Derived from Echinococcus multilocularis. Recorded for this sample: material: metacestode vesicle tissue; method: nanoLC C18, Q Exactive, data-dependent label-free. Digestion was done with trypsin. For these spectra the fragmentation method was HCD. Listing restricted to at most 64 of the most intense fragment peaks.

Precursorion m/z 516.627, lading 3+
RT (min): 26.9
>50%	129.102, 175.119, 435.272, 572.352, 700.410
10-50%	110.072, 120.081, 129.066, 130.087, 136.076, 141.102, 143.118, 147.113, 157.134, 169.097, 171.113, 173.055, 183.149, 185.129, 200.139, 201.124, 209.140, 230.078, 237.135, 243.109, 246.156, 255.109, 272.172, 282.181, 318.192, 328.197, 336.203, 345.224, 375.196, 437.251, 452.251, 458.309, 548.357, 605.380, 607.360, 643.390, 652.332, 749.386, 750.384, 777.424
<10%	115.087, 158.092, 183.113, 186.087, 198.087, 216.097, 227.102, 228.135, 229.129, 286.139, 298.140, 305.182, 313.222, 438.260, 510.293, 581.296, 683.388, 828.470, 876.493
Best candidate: HVVVIGDGAGANIVAR [99%]
Mods: none | Chemical formula: C67H114N22O20 | Monoisotopic mass: 1546.8580 Da | Cleavages seen: 14 of 15 | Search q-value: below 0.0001 | Source protein: Ndr (EmuJ_001065500, A0A068YLB9) | Position in protein: 108-123 | Protein's organism: Echinococcus multilocularis | Precursor neutral mass: 1546.859 Da
Assigned peaks: y7 at 700.410, b4 at 435.272, y1 at 175.119, y5 at 572.352, y3 at 345.224, H immonium at 110.072, b8 at 777.424, b2 at 237.135, b5 at 548.357, b3 at 336.203, a2 at 209.140, y4 at 458.309, y2 at 246.156, int(NI-CO) at 200.139, int(IG-CO) at 143.118, y6 at 643.390, int(GD) at 173.055, b3-H2O at 318.192, int(GA) at 129.066, int(IG) at 171.113, int(GAN) at 243.109, int(GDG) at 230.078, b6 at 605.380, y3-NH3 at 328.197, int(AN) at 186.087, int(NI) at 228.135, y7-NH3 at 683.388, int(IGD) at 286.139, y1-NH3 at 158.092, y9 at 828.470, y2-NH3 at 229.129